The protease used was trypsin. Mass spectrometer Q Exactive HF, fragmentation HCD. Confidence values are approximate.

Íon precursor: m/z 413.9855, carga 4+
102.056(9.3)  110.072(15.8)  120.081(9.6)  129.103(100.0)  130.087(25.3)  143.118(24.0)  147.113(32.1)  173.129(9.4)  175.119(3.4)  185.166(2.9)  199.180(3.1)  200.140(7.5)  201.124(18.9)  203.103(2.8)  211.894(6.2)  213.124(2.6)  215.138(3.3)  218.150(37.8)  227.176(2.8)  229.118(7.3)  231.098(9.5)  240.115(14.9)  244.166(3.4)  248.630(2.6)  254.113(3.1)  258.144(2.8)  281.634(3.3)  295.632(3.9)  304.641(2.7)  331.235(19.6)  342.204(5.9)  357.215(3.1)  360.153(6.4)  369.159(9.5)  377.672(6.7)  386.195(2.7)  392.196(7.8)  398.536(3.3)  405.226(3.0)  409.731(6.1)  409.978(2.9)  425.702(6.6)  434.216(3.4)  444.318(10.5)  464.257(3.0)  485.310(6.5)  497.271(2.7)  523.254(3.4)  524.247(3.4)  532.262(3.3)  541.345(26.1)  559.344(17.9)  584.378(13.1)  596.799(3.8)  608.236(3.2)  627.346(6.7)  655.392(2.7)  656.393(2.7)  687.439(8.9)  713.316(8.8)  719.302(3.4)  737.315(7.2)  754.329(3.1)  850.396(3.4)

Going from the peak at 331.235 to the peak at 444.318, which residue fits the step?
Delta = 113.083; match: leucine or isoleucine (L/I) (residue mass 113.084).

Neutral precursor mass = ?
The value is 1651.913 Da, the product of (m/z − 1.00728) and 4.

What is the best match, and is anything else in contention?
KEEHTELVKDLIAK (99%)

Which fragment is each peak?
102.056 immonium E, 110.072 immonium H, 129.103 y1-H2O, 130.087 y1-NH3, 147.113 y1, 199.180 int. LI-CO, 200.140 y2-H2O, 201.124 y2-NH3, 203.103 int. TE-CO, 218.150 y2, 227.176 int. LI, 229.118 int. DL, 231.098 int. TE, 254.113 b4-NH3++, 258.144 b2, 304.641 b5-NH3++, 331.235 y3, 342.204 int. ELV, 357.215 int. KDL, 369.159 b6-NH3++, 377.672 b6++, 409.731 parent-NH3++++, 409.978 parent-NH3++++ iso1, 425.702 b7-NH3++, 434.216 b7++, 444.318 y4, 524.247 b4, 559.344 y5, 596.799 b10-NH3++, 687.439 y6, 737.315 b6-NH3, 754.329 b6, 850.396 b7-NH3

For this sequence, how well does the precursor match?
By calculation the m/z is 413.9859, which means an error of -1.0 ppm.